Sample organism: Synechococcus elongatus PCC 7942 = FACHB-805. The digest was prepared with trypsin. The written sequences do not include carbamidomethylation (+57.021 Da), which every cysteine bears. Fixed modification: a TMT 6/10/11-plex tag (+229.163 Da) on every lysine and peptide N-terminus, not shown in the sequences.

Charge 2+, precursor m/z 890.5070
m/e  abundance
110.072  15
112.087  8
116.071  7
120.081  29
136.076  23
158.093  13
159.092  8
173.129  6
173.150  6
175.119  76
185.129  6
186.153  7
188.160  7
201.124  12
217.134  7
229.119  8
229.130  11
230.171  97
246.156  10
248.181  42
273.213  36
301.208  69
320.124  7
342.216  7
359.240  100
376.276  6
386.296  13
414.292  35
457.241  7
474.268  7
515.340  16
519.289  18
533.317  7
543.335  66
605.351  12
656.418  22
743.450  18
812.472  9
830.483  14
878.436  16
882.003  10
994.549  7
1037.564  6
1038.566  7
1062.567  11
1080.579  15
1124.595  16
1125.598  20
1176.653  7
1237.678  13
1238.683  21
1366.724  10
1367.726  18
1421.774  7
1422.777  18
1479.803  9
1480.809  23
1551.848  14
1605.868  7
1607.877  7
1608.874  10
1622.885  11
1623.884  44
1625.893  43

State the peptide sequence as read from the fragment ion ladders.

With m/z 890.5070 and charge 2+, the precursor has a neutral mass of 1778.999 Da.

We read the y series from the C-terminus, starting from water plus a proton (19.018):
y1 175.119: +156.101 = R
y2 246.156: +71.037 = A
y3 359.240: +113.084 = L/I
y4 474.268: +115.028 = D
y ion 1037.564: +563.296 = a gap of unknown composition
y ion 1124.595: +87.031 = S
y ion 1237.678: +113.083 = L/I
y ion 1366.724: +129.046 = E
y ion 1479.803: +113.079 = L/I
Gap between the last y ion and the whole peptide (MH+): 300.20 = A with the terminal +229.16

Reading the b ions from the N-terminus, with a proton (1.007) as the start:
b1 301.208: +300.201 = A with the terminal +229.16
b2 414.292: +113.084 = L/I
b3 543.335: +129.043 = E
b4 656.418: +113.083 = L/I
b5 743.450: +87.032 = S
b6 830.483: +87.033 = S
b8 1080.579: +250.096 = a gap (could be S + Y, in either order)
b ion 1421.774: +341.195 = a gap of unknown composition
Between the last b ion and the whole peptide (MH+ - H2O): 340.22 = a gap of unknown composition

Given the precursor mass, the b ion at 1080.579 and the y ion at 474.268 break bonds that are 226.17 apart: tentatively L/I + L/I

Result: ALELSS{250.096}{226.17}DLAR, incomplete where a mass is shown. L stands for leucine or isoleucine, which have the same mass.

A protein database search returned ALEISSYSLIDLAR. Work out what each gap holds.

250.096 Da is YS, whose residues add up to 250.095.
226.17 Da is LI, whose residues add up to 226.168.
Calculated mass 1778.998 Da; observed 1778.999 Da.

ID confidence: 0.99
Labelled peaks:
175.12,y1
246.16,y2
359.24,y3
474.27,y4
1037.56,y9
519.29,y9^2+
1124.60,y10
1237.68,y11
1366.72,y12
1479.80,y13
301.21,b1
414.29,b2
543.34,b3
656.42,b4
743.45,b5
830.48,b6
1080.58,b8
1421.77,b11
158.09,y1-NH3
229.13,y2-NH3
342.22,y3-NH3
457.24,y4-NH3
812.47,b6-H2O
1062.57,b8-H2O
273.21,a1
386.30,a2
515.34,a3
173.13,int(IS-CO)
185.13,int(LA)
201.12,int(IS)
229.12,int(ID)
112.09,Imm-R-NH3
136.08,Imm-Y
230.17,intact tag
1038.57,y9 isotope
1125.60,y10 isotope